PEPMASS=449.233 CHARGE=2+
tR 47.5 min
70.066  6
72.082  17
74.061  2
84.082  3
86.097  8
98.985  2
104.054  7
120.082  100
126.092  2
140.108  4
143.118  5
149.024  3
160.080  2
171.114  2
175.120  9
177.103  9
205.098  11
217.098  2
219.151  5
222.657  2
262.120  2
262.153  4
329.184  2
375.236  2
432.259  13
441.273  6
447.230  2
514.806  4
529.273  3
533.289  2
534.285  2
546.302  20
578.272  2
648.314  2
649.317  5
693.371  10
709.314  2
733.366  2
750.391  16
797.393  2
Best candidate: FGFNGLSR, 0.99
Mods: none
Monoisotopic mass: 896.4505 Da
Intensity explained: 71%
From protein: DnaJ homolog subfamily B member 5 (DNAJB5, O75953)
Peak assignments: 120.082: Imm-F; 546.302: y5+; 750.391: y7+; 432.259: y4+; 205.098: b2+; 693.371: y6+; 177.103: a2+; 175.120: y1+; 86.097: Imm-L/I; 143.118: int. GL-CO; 262.153: y2+; 529.273: y5-NH3+; 733.366: y7-NH3+; 375.236: y3+; 171.114: int. GL; 262.120: int. FN

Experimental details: The sample analysed here came from Homo sapiens. Total extracts run on SDS-PAGE; histone and SNAP-H3.3 bands excised, propionylated, trypsin digested, C8 StageTip cleaned; C18 nanoLC 50-min gradient, Q Exactive HF DDA top10. Protein digestion was performed with trypsin. Mass spectrometer Q Exactive HF, fragmentation HCD.